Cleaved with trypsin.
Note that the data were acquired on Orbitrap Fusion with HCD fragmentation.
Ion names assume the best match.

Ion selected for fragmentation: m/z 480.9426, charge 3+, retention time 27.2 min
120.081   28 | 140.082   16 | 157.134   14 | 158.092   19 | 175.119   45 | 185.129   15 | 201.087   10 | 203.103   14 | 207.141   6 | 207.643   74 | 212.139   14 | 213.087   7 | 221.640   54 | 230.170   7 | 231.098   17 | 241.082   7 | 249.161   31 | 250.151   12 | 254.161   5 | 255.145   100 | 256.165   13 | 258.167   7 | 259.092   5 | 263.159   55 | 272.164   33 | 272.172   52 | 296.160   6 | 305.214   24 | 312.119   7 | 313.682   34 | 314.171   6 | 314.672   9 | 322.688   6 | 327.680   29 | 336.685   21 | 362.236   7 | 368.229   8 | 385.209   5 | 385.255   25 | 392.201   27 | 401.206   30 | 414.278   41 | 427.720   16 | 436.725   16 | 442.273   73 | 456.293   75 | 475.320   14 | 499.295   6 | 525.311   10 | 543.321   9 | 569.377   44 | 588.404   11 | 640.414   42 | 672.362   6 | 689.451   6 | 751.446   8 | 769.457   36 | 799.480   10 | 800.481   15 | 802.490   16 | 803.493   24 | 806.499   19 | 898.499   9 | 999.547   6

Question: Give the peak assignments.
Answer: internal-AL-CO (157.134), y1-NH3 (158.092), y1 (175.119), internal-AL (185.129), internal-EA (201.087), internal-TE-CO (203.103), internal-TE-H2O (213.087), b1++ (221.640), internal-TE (231.098), internal-EE-H2O (241.082), y2-H2O (254.161), y2-NH3 (255.145), internal-ALA (256.165), internal-EE (259.092), b2-H2O++ (263.159), b2++ (272.164), y2 (272.172), internal-EAL-H2O (296.160), intact tag (305.214), internal-EAL (314.171), b3-H2O++ (327.680), b3++ (336.685), y3-NH3 (368.229), internal-EALA (385.209), y3 (385.255), b4-H2O++ (392.201), b4++ (401.206), a1 (414.278), b5-H2O++ (427.720), b5++ (436.725), b1 (442.273), y4 (456.293), b2-H2O (525.311), b2 (543.321), y5 (569.377), y6 (640.414), b3 (672.362), y7-H2O (751.446), y7 (769.457), y8 (898.499), y9 (999.547)

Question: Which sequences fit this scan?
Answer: [TMTpro]-HTEEALALPR [99%]